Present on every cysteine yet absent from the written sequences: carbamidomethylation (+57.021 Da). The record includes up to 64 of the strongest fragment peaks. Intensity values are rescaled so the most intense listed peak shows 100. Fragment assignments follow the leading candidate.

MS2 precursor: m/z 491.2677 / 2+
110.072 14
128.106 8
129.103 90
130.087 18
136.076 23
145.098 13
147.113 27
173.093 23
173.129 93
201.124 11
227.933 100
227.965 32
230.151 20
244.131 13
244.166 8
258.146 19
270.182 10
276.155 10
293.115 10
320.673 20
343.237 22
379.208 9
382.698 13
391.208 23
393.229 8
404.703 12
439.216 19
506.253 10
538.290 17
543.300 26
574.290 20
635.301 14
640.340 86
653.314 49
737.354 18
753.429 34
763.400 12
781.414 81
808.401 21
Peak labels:
y1-18: 129.103
y1-17: 130.087
immonium Y: 136.076
y1: 147.113
a2: 173.129
b2: 201.124
KD internal: 244.131
y2-18: 258.146
y2: 276.155
YE internal: 293.115
y6-17^2+: 382.698
y6^2+: 391.208
y3: 439.216
y4: 538.290
y5-18: 635.301
y5: 653.314
y6-18: 763.400
y6: 781.414
Interpretation: SLKDVYEK
Match confidence: 0.99
Runners-up: none found
Chemical formula: C44H72N10O15
Calculated mass: 980.5179 Da
Cleavages seen: 6 of 7
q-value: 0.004
Organism: Mus musculus
Residues the ladder does not order: S1-L2

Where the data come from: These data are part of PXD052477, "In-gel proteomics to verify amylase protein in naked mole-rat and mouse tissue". The study covers Mus musculus and Heterocephalus glaber. The study asks how naked mole-rat hearts handle glycogen under anoxia and whether amylase protein is present in naked mole-rat and mouse organs. Heart, liver and brain homogenates from both species were separated by SDS-PAGE, and bands in the expected amylase size ranges were excised and analysed by proteomics to verify amylase. Sample conditions: extract: in-gel tryptic digest. For digestion, trypsin was used. Acquired on Orbitrap Exploris 480 with HCD.